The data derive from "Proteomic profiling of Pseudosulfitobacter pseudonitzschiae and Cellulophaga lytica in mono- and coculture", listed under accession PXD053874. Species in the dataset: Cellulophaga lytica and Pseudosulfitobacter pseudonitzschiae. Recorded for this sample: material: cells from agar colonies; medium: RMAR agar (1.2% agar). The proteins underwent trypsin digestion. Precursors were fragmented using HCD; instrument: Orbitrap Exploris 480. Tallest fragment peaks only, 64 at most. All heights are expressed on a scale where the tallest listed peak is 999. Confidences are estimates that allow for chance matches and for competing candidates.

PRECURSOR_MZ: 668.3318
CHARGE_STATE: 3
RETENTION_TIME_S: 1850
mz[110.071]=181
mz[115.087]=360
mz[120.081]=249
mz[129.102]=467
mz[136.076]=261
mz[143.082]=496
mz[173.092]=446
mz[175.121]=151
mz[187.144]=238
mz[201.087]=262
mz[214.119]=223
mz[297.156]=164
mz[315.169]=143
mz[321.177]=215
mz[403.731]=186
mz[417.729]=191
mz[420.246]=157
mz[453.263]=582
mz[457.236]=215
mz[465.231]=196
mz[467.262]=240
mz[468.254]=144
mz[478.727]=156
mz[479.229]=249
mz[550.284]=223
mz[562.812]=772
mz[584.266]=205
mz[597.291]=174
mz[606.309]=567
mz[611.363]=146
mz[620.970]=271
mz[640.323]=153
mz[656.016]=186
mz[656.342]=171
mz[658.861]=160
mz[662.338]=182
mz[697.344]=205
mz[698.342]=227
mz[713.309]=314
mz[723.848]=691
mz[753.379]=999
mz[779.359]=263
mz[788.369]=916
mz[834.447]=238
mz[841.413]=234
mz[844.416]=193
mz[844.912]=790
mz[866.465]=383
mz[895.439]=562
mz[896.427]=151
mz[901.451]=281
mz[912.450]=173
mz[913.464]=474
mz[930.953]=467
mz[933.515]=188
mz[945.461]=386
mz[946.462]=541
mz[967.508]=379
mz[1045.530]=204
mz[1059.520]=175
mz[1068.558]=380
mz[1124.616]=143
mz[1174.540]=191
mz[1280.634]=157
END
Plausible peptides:
#1 AAATLEGSKDFAKEFMMR - 0.99
Modifications: none | Monoisotopic mass: 2001.9652 Da | Mass error: +4.2 ppm | Intensity explained: 38% | Bonds covered: 12 of 17 | Source protein: Phosphoribosylamine--glycine ligase (purD, F0RHE9) | Observed mass: 2001.974 Da
Interpreted peaks: {"y1": 175.121, "y4": 584.266, "y5": 713.309, "y6": 841.413, "y7": 912.450, "y8": 1059.520, "y9": 1174.540, "y12^2": 723.848, "y13^2": 788.369, "y14^2": 844.912, "y15^2": 895.439, "y15^3": 597.291, "y16^2": 930.953, "y16^3": 620.970, "b2": 143.082, "b3": 214.119, "b4": 315.169, "y13-18^2": 779.359, "b4-18": 297.156, "a2": 115.087, "p-18^3": 662.338, "imm(F)": 120.081}
Likely also present: SLRDKYAVTTLFGEVSSK, charge 3, m/z 667.70; its peaks: y3 321.177, y4 420.246, y6 606.309, y7 753.379, b7 834.447, y8 866.465, b8 933.515, y9 967.508, y10 1068.558